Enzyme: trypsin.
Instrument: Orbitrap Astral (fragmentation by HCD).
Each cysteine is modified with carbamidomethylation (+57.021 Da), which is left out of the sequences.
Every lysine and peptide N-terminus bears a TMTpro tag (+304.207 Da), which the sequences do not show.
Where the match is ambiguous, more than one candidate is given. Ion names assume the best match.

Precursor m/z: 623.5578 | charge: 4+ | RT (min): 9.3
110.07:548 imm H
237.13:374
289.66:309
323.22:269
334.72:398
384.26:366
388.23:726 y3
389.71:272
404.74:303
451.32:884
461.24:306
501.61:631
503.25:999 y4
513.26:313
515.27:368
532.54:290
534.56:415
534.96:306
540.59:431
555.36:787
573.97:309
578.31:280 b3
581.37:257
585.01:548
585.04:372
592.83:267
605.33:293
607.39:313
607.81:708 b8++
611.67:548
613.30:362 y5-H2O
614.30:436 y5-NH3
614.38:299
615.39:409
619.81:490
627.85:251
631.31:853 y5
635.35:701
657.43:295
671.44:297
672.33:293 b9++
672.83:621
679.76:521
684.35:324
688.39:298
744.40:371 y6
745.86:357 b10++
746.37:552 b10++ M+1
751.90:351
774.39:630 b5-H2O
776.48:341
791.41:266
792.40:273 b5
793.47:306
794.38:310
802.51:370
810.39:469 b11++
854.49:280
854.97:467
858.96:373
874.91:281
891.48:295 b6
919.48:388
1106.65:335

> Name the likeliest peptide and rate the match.
GTDVDVHWEFEQIQDNVR
Match confidence: firm
Competing matches: none close